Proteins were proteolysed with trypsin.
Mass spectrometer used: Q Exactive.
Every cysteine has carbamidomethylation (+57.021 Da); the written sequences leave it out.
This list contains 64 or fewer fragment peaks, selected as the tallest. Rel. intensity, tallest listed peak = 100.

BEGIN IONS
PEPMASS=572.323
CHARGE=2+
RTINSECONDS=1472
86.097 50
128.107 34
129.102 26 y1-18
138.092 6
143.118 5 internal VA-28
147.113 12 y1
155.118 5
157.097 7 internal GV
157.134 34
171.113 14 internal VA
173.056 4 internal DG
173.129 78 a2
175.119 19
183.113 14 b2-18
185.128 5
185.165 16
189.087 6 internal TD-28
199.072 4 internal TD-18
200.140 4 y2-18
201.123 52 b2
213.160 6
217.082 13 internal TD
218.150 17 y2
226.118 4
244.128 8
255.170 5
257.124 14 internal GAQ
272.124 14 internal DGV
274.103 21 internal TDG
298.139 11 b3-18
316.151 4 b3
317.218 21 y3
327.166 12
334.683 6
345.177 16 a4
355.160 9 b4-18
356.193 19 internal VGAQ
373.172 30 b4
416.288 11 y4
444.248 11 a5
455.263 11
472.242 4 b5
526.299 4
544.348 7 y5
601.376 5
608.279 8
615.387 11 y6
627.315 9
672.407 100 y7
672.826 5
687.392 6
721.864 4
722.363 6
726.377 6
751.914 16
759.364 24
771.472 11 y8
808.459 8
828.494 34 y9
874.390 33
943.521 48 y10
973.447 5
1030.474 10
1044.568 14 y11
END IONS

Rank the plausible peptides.
VTDGVGAQVVAK
P(correct): 99%
Close rivals: -